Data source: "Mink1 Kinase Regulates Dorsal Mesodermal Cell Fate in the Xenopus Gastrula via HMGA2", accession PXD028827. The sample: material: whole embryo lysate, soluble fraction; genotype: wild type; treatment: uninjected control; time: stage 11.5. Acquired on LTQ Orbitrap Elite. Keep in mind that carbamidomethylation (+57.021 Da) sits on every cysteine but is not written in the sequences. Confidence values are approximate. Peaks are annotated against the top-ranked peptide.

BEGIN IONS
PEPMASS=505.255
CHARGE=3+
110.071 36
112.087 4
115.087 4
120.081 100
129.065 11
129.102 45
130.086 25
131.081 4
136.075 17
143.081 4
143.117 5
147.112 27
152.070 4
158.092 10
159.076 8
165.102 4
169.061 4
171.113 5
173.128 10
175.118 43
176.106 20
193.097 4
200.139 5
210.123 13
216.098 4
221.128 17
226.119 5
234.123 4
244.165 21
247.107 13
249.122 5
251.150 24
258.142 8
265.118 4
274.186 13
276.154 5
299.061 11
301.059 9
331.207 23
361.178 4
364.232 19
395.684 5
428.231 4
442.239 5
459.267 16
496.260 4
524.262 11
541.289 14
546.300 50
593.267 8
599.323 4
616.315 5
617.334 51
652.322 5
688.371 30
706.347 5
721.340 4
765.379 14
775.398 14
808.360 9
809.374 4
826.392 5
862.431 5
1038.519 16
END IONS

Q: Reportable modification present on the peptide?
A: No, none.

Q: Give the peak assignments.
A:
175.118  y1 +R
274.186  y2 +V
331.207  y3 +G
459.267  y4 +Q
546.300  y5 +S
617.334  y6 +A
688.371  y7 +A
775.398  y8 +S
862.431  y9 +S
251.150  b2 +IH
364.232  b3 +L
524.262  b4 +C
652.322  b5 +Q
826.392  b7 +SS
158.092  y1-NH3
442.239  y4-NH3
599.323  y6-H2O
721.340  b6-H2O
361.178  b6-H2O^2+
496.260  a4
115.087  int. AA-CO
131.081  int. SA-CO
143.081  int. AA
159.076  int. SA
216.098  int. QS
110.071  H immonium
112.087  R-NH3 immonium

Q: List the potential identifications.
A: IHLCQSSAASQGVR (prob. 0.99)

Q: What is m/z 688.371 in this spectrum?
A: You are looking at y7 at m/z 688.371, which corresponds to the last 7 residues (AASQGVR), charge 1+.